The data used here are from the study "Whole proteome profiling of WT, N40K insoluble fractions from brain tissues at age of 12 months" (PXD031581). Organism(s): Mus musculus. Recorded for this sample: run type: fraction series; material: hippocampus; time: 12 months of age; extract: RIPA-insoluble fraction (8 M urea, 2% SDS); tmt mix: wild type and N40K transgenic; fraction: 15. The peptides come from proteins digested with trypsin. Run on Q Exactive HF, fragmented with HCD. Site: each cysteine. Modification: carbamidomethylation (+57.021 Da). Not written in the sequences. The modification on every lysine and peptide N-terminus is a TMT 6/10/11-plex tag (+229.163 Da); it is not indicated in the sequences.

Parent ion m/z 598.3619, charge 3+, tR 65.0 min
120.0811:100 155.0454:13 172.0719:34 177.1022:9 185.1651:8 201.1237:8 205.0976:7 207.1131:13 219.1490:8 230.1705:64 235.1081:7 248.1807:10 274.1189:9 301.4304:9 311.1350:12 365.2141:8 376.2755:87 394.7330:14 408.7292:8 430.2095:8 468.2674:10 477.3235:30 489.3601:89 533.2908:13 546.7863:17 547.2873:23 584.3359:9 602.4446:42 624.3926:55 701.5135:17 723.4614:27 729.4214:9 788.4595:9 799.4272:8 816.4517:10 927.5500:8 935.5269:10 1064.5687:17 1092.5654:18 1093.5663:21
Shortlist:
#1 RASGQSFEVILK, very high, 99%
Molecular formula: C75[13C]8H139N19[15N]2O22; Monoisotopic mass: 1792.0613 Da; Precursor mass error: +1.5 ppm; Matched intensity: 66%; Protein match: Stathmin-3 (Stmn3, O70166); Location: 48-59; Species: Mus musculus; Precursor neutral mass: 1792.064 Da; Stretches of unproven order: R1-Q5, F7-E8
Assignments:
120.0811: Imm-F
207.1131: int(SF-28)
230.1705: cleaved tag
235.1081: int(SF)
365.2141: b5^2
376.2755: y1
408.7292: b6^2
489.3601: y2
546.7863: b8^2
547.2873: b8^2+i
584.3359: b4-17
602.4446: y3
701.5135: y4
729.4214: b5
788.4595: a6
799.4272: b6-17
816.4517: b6
1064.5687: a8
1092.5654: b8
1093.5663: b8+i